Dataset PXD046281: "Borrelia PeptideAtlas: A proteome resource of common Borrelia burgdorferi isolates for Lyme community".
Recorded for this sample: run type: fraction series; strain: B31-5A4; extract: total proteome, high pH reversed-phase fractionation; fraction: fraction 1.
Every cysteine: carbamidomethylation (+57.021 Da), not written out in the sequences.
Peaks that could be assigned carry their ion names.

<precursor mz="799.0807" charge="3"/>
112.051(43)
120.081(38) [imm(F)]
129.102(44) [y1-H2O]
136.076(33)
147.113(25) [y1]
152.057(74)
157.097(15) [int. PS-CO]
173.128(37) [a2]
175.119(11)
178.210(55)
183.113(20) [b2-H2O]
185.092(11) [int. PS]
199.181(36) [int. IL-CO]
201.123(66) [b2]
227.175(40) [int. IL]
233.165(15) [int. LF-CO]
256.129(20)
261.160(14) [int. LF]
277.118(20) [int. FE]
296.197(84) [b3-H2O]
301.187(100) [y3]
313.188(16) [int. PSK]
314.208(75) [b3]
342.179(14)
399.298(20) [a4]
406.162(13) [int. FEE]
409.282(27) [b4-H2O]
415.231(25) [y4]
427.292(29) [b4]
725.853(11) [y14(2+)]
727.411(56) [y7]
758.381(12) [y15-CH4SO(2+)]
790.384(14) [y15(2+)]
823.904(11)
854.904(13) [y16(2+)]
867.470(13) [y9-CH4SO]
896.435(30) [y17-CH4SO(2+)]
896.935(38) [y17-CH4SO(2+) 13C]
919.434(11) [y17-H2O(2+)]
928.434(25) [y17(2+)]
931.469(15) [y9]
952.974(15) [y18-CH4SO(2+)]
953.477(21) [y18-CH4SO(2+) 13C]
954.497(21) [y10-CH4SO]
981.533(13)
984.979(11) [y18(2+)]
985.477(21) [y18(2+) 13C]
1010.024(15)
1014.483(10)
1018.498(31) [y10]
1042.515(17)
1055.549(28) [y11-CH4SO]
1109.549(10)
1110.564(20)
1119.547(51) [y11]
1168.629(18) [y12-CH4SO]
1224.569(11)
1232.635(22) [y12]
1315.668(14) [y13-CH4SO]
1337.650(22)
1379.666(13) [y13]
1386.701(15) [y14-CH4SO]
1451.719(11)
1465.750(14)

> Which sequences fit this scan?
ISILLFEEAM(ox)LTSGM(ox)PSKNPGK (0.99)